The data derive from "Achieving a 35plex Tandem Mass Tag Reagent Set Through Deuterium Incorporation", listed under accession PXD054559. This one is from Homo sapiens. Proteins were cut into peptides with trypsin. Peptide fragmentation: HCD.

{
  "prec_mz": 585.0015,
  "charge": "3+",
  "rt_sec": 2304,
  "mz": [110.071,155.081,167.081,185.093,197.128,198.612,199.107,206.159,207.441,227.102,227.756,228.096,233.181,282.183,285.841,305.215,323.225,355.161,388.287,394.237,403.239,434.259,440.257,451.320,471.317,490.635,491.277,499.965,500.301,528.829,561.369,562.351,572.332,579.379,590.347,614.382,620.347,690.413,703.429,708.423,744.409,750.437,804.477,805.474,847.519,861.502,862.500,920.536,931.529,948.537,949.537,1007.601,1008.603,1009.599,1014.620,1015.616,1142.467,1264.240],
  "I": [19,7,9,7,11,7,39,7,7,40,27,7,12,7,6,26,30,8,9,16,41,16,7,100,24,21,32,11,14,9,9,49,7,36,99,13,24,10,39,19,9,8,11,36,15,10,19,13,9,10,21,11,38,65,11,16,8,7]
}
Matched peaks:
* 451.320 = y1 +K(+304.21)
* 579.379 = y2 +Q
* 708.423 = y3 +E
* 805.474 = y4 +P
* 403.239 = y4++
* 949.537 = y6 +GS
* 434.259 = b1 +(+304.21)-E
* 491.277 = b2 +G
* 590.347 = b3 +V
* 703.429 = b4 +L
* 804.477 = b5 +T
* 861.502 = b6 +G
* 948.537 = b7 +S
* 561.369 = y2-H2O
* 690.413 = y3-H2O
* 394.237 = y4-H2O++
* 931.529 = y6-H2O
* 572.332 = b3-H2O
* 562.351 = a3
* 920.536 = a7
* 167.081 = int. SP-H2O
* 185.093 = int. SP
* 199.107 = int. PE-CO
* 227.102 = int. PE
* 355.161 = int. PEQ
* 305.215 = intact tag
Top hit: (+304.21)-EGVLTGSPEQK(+304.21)
Probability: 90%
Alternatives: none
Modifications: a TMTpro tag on the N-terminus and a TMTpro tag on K11 | Formula: C64[13C]14H131N15[15N]4O25 | Bonds covered: 10 of 10 | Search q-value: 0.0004 | Protein: Stalled ribosome sensor GCN1 (GCN1, Q92616) | Precursor neutral mass: 1751.983 Da